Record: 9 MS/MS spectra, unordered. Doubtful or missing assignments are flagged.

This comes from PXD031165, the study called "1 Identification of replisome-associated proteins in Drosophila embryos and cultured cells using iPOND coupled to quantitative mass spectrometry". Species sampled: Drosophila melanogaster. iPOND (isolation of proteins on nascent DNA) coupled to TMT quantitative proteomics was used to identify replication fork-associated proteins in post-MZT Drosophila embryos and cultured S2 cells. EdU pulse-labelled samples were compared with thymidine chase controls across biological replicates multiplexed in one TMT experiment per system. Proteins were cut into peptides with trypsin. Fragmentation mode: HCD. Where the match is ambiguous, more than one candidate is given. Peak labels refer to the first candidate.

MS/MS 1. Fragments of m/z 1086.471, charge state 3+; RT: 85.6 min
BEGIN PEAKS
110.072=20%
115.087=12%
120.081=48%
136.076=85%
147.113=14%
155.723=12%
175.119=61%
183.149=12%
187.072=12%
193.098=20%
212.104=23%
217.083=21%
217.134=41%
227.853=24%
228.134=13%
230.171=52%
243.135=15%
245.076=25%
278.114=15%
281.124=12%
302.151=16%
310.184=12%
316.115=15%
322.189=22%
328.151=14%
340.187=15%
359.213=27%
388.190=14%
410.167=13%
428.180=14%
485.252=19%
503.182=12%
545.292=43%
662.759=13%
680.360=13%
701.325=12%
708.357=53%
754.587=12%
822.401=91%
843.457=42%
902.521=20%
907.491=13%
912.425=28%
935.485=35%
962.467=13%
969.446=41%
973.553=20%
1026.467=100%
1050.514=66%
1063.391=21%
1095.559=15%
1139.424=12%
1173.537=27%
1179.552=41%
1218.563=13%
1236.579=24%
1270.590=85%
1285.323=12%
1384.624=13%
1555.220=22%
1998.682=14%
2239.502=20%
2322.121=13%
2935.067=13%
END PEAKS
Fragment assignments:
- 175.119: y1 +R
- 322.189: y2 +F
- 485.252: y3 +Y
- 701.325: y5 +SE
- 912.425: y7 +PN
- 969.446: y8 +G
- 1026.467: y9 +G
- 1173.537: y10 +F
- 1270.590: y11 +P
- 1384.624: y12 +N
- 359.213: b1 +[+229.1629]-E
- 545.292: b2 +W
- 708.357: b3 +Y
- 822.401: b4 +N
- 935.485: b5 +I
- 1050.514: b6 +D
- 1179.552: b7 +E
- 1236.579: b8 +G
- 1218.563: b8-18
- 680.360: a3
- 907.491: a5
- 187.072: int. EG
- 212.104: int. NP
- 217.083: int. SE
- 228.134: int. NI
- 245.076: int. DE
- 278.114: int. YN
- 302.151: int. PFG
- 428.180: int. PNSE
- 120.081: imm F
- 136.076: imm Y
- 230.171: intact tag
First choice: [+229.1629]-EWYNIDEGYDDENNPFGGPNSEYFR as its M+1 isotope
Estimated confidence: very strong
Next best: none
Intensity explained: 68%
Protein: RNA helicase (Prp16, Q9VY54)
Measured neutral mass: 3256.391 Da (M+1 peak)

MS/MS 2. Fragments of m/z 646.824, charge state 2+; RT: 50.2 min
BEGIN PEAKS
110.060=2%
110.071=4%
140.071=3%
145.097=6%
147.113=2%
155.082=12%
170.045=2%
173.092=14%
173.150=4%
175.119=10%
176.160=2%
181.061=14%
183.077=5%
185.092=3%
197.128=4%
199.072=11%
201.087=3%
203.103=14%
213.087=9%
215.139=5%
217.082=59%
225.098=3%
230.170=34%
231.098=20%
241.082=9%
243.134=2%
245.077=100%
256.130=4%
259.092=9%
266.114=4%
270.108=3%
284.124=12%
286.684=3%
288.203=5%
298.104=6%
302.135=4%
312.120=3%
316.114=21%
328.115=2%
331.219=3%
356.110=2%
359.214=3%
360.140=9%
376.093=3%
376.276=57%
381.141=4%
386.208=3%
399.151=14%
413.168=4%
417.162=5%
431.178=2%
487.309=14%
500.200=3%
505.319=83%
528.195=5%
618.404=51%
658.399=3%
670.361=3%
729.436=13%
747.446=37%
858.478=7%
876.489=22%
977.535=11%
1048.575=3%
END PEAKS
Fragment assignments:
- 376.276: y1 +K[+229.1629]
- 505.319: y2 +E
- 618.404: y3 +I
- 747.446: y4 +E
- 876.489: y5 +E
- 977.535: y6 +T
- 1048.575: y7 +A
- 245.077: b2 +DE
- 316.114: b3 +A
- 417.162: b4 +T
- 487.309: y2-18
- 729.436: y4-18
- 858.478: y5-18
- 298.104: b3-18
- 399.151: b4-18
- 528.195: b5-18
- 217.082: a2
- 145.097: int. AT-28
- 155.082: int. AT-18
- 173.092: int. AT
- 183.077: int. EA-18
- 201.087: int. EA
- 203.103: int. TE-28
- 213.087: int. TE-18
- 215.139: int. EI-28
- 231.098: int. TE
- 241.082: int. EE-18
- 243.134: int. EI
- 259.092: int. EE
- 284.124: int. EAT-18
- 302.135: int. EAT
- 360.140: int. TEE
- 431.178: int. EATE
- 230.170: intact tag
First choice: DEATEEIEK[+229.1629]
Estimated confidence: very strong
Next best: none
Intensity explained: 85%
Protein: V-type proton ATPase subunit G (Vha13, Q9XZH6)
Measured neutral mass: 1291.633 Da

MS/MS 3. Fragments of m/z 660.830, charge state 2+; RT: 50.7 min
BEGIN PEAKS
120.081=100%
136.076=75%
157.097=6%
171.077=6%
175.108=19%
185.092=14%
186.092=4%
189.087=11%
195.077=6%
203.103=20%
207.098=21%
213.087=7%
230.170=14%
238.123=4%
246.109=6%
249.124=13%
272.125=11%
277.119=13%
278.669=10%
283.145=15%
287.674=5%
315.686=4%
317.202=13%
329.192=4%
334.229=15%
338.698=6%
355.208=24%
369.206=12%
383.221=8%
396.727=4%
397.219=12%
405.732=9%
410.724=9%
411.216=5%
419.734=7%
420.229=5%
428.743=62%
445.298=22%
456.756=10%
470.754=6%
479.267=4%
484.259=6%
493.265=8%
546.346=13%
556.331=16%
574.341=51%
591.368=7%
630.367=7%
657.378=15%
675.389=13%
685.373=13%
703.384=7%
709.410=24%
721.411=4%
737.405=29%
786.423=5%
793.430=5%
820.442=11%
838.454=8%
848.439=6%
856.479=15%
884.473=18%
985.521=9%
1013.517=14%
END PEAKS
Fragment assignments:
- 207.098: y2 +TS
- 445.298: b2 +SK[+229.1629]
- 574.341: b3 +E
- 737.405: b4 +Y
- 369.206: b4^2+
- 884.473: b5 +F
- 1013.517: b6 +E
- 189.087: y2-18
- 556.331: b3-18
- 546.346: a3
- 709.410: a4
- 856.479: a5
- 985.521: a6
- 175.108: int. TT-28
- 185.092: int. TT-18
- 203.103: int. TT
- 249.124: int. FE-28
- 277.119: int. FE
- 120.081: imm F
- 136.076: imm Y
- 230.170: intact tag
First choice: SK[+229.1629]EYFETTS
Estimated confidence: very strong
Next best: none
Intensity explained: 57%
Measured neutral mass: 1319.645 Da

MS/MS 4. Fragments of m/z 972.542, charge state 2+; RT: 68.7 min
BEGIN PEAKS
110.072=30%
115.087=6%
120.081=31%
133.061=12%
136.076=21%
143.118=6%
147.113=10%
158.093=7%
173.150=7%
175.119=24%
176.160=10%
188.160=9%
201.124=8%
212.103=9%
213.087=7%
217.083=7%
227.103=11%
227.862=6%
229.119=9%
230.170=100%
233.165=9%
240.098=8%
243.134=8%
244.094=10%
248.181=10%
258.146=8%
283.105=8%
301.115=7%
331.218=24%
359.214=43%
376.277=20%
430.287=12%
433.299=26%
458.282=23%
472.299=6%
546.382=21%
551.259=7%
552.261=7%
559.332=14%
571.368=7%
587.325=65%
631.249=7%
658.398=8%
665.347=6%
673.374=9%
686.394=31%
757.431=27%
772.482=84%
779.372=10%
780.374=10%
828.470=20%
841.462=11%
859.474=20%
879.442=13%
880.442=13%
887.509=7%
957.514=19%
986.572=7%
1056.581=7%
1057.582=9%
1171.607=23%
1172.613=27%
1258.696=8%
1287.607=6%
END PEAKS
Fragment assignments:
- 376.277: y1 +K[+229.1629]
- 433.299: y2 +G
- 546.382: y3 +L
- 772.482: y5 +PE
- 887.509: y6 +D
- 986.572: y7 +V
- 359.214: b1 +[+229.1629]-E
- 458.282: b2 +V
- 587.325: b3 +E
- 686.394: b4 +V
- 757.431: b5 +A
- 828.470: b6 +A
- 957.514: b7 +E
- 1056.581: b8 +V
- 1171.607: b9 +D
- 658.398: y4-17
- 331.218: a1
- 430.287: a2
- 559.332: a3
- 201.124: int. VE-28
- 213.087: int. DP
- 227.103: int. PE
- 229.119: int. VE
- 243.134: int. EL
- 230.170: intact tag
- 1057.582: b8 13C
- 1172.613: b9 13C
First choice: [+229.1629]-EVEVAAEVDPELGK[+229.1629] as its M+1 isotope
Estimated confidence: very strong
Next best: none
Intensity explained: 62%
Protein: polyribonucleotide nucleotidyltransferase (PNPase, Q5U1D1)
Measured neutral mass: 1943.069 Da (M+1 peak)

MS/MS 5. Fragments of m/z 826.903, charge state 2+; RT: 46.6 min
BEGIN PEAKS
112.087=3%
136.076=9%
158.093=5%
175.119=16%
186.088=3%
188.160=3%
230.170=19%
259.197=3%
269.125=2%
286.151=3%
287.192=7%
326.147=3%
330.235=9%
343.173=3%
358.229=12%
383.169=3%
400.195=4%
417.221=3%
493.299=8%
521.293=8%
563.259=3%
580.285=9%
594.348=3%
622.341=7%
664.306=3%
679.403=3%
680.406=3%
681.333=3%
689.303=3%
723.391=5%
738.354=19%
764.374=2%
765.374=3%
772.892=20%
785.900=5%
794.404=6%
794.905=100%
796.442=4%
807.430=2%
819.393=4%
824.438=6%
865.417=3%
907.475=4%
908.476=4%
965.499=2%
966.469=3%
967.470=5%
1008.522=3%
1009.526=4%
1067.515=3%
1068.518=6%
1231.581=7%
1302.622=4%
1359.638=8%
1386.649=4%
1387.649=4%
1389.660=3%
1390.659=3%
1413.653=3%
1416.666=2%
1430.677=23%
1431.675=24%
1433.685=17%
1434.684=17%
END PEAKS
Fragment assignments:
- 175.119: y1 +R
- 417.221: y4 +GGQ
- 580.285: y5 +Y
- 681.333: y6 +T
- 287.192: b1 +[+229.1629]-G
- 358.229: b2 +A
- 521.293: b3 +Y
- 622.341: b4 +T
- 723.391: b5 +T
- 824.438: b6 +T
- 158.093: y1-17
- 286.151: y2-17
- 343.173: y3-17
- 400.195: y4-17
- 563.259: y5-17
- 664.306: y6-17
- 764.374: y7-64
- 865.417: y8-64
- 966.469: y9-64
- 1067.515: y10-64
- 907.475: b7-64
- 1008.522: b8-64
- 259.197: a1
- 330.235: a2
- 493.299: a3
- 594.348: a4
- 796.442: a6
- 794.404: p-64^2+
- 112.087: imm R-17
- 136.076: imm Y
- 230.170: intact tag
- 765.374: y7-64 13C
- 794.905: p-64^2+ 13C
- 908.476: b7-64 13C
- 967.470: y9-64 13C
- 1009.526: b8-64 13C
- 1068.518: y10-64 13C
First choice: [+229.1629]-GAYTTTM[+15.9949]TYGGQR as its M+1 isotope
Estimated confidence: very strong
Next best: none
Intensity explained: 61%
Protein: Filamin-A (cher, Q9VEN1)
Measured neutral mass: 1651.791 Da (M+1 peak)

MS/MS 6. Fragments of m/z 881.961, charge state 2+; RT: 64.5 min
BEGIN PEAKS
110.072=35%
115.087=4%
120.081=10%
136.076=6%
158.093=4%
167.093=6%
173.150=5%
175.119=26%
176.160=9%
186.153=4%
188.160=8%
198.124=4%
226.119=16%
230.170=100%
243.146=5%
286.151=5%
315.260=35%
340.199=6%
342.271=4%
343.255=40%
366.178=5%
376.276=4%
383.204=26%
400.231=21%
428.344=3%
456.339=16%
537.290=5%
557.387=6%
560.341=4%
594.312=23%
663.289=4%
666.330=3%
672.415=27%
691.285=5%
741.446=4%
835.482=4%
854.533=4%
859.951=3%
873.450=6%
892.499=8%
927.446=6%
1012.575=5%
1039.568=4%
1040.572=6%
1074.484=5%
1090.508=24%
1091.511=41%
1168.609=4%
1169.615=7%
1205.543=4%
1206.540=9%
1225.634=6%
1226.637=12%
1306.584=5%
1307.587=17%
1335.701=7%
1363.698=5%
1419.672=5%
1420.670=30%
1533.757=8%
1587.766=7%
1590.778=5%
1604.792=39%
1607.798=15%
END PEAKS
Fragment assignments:
- 175.119: y1 +R
- 400.231: y3 +PQ
- 537.290: y4 +H
- 594.312: y5 +G
- 927.446: y8 +GFE
- 1090.508: y9 +Y
- 1205.543: y10 +D
- 1306.584: y11 +T
- 1419.672: y12 +L
- 343.255: b1 +[+229.1629]-I
- 456.339: b2 +L
- 557.387: b3 +T
- 672.415: b4 +D
- 835.482: b5 +Y
- 892.499: b6 +G
- 1039.568: b7 +F
- 1168.609: b8 +E
- 1225.634: b9 +G
- 158.093: y1-17
- 286.151: y2-17
- 383.204: y3-17
- 315.260: a1
- 428.344: a2
- 198.124: int. PQ-28
- 226.119: int. PQ
- 110.072: imm H
- 120.081: imm F
- 136.076: imm Y
- 230.170: intact tag
- 1040.572: b7 13C
- 1091.511: y9 13C
- 1169.615: b8 13C
- 1206.540: y10 13C
- 1226.637: b9 13C
- 1307.587: y11 13C
- 1420.670: y12 13C
First choice: [+229.1629]-ILTDYGFEGHPQR as its M+1 isotope
Estimated confidence: very strong
Next best: none
Intensity explained: 76%
Protein: NADH dehydrogenase [ubiquinone] iron-sulfur protein 3, mitochondrial (ND-30, Q9VZU4)
Measured neutral mass: 1761.907 Da (M+1 peak)

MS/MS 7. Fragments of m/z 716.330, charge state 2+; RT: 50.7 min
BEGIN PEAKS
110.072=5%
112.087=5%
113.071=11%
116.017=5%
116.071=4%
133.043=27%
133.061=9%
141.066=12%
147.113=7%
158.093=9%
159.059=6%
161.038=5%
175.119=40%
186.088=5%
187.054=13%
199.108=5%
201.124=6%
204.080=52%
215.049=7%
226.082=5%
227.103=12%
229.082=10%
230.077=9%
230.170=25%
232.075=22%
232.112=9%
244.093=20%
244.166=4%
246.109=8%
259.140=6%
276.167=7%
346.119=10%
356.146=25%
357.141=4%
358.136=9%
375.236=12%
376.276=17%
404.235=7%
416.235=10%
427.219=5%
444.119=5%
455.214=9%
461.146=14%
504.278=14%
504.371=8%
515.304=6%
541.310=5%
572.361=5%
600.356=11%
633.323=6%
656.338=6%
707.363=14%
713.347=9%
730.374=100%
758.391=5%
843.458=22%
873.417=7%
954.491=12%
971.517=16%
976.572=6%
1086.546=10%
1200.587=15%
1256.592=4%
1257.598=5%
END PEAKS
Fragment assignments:
- 175.119: y1 +R
- 276.167: y2 +T
- 375.236: y3 +V
- 504.278: y4 +E
- 633.323: y5 +E
- 730.374: y6 +P
- 843.458: y7 +L
- 971.517: y8 +Q
- 1086.546: y9 +D
- 1200.587: y10 +N
- 232.075: b2 +C[+57.0215]A
- 346.119: b3 +N
- 461.146: b4 +D
- 158.093: y1-17
- 259.140: y2-17
- 713.347: y6-17
- 954.491: y8-17
- 444.119: b4-17
- 133.043: a1
- 204.080: a2
- 186.088: int. AN
- 199.108: int. PE-28
- 201.124: int. VT
- 227.103: int. PE
- 230.077: int. ND
- 244.093: int. DQ
- 356.146: int. PEE
- 358.136: int. NDQ
- 455.214: int. PEEV
- 112.087: imm R-17
First choice: C[+57.0215]ANDQLPEEVTR
Estimated confidence: very strong
Next best: none
Intensity explained: 65%
Protein: Recombination repair protein 1 (Rrp1, P27864)
Measured neutral mass: 1430.645 Da

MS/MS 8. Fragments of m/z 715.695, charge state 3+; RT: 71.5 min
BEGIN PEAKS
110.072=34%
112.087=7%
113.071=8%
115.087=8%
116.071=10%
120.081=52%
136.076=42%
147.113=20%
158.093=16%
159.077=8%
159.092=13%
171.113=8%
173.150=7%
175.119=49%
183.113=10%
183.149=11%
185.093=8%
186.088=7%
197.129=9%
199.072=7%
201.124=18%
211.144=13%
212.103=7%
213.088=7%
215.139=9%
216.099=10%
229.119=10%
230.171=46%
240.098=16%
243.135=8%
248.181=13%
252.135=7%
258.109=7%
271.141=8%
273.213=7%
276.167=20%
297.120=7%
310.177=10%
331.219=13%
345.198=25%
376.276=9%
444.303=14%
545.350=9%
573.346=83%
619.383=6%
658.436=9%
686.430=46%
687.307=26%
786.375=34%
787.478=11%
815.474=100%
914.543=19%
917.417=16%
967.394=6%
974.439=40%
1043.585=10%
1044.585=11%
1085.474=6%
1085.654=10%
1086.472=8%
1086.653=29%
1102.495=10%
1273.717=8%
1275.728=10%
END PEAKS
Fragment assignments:
- 175.119: y1 +R
- 276.167: y2 +T
- 687.307: y6
- 786.375: y7 +V
- 917.417: y8 +M
- 974.439: y9 +G
- 1102.495: y10 +Q
- 331.219: b1 +[+229.1629]-T
- 444.303: b2 +L
- 573.346: b3 +E
- 686.430: b4 +I
- 815.474: b5 +E
- 914.543: b6 +V
- 1043.585: b7 +E
- 158.093: y1-17
- 1085.474: y10-17
- 545.350: a3
- 658.436: a4
- 787.478: a5
- 186.088: int. QG
- 201.124: int. EV-28
- 215.139: int. LE-28
- 229.119: int. EV
- 240.098: int. EQ-18
- 243.135: int. LE
- 258.109: int. EQ
- 112.087: imm R-17
- 230.171: intact tag
- 1044.585: b7 13C
- 1086.472: y10-17 13C
First choice: [+229.1629]-TLEIEVEQGMVD[-18.0106]GQETR
Estimated confidence: moderate
Next best: [+229.1629]-TLEIEVEQGMVDGQE[-18.0106]TR, very weak
Positional isomers that this scan does not fully resolve.
Protein: DnaJ homolog shv (shv, Q9VPQ2)
Measured neutral mass: 2144.063 Da

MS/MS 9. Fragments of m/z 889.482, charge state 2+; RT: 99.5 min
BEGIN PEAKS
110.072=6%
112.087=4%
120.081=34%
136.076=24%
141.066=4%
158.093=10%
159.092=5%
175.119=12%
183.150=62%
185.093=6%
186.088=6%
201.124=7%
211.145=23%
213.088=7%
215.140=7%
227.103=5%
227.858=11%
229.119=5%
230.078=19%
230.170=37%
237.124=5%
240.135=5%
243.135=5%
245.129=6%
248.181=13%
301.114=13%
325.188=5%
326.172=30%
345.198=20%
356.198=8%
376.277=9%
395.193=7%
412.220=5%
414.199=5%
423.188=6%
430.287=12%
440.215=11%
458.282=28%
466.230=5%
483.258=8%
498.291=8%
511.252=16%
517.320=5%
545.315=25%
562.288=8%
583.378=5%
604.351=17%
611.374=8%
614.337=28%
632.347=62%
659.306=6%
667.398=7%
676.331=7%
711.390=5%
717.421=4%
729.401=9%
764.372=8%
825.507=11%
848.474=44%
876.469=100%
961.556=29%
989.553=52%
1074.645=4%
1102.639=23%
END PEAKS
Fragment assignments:
- 237.124: y2 +AF
- 676.331: y6
- 345.198: b1 +[+229.1629]-D
- 458.282: b2 +I
- 545.315: b3 +S
- 632.347: b4 +S
- 729.401: b5 +P
- 876.469: b6 +F
- 989.553: b7 +I
- 1102.639: b8 +L
- 659.306: y6-17
- 614.337: b4-18
- 711.390: b5-18
- 430.287: a2
- 517.320: a3
- 604.351: a4
- 848.474: a6
- 961.556: a7
- 1074.645: a8
- 158.093: int. NA-28
- 183.150: int. LP-28
- 185.093: int. SP
- 186.088: int. NA
- 201.124: int. IS
- 211.145: int. LP
- 229.119: int. ID
- 230.078: int. DN
- 245.129: int. PF
- 301.114: int. DNA
- 326.172: int. PID
- 414.199: int. IDNA
- 440.215: int. PIDN
- 511.252: int. PIDNA
- 120.081: imm F
- 230.170: intact tag
First choice: [+229.1629]-DISSPFILPIDNAF
Estimated confidence: very strong
Next best: none
Intensity explained: 77%
Protein: Elongation factor Tu, mitochondrial (mEFTu2, Q7K3V6)
Measured neutral mass: 1776.949 Da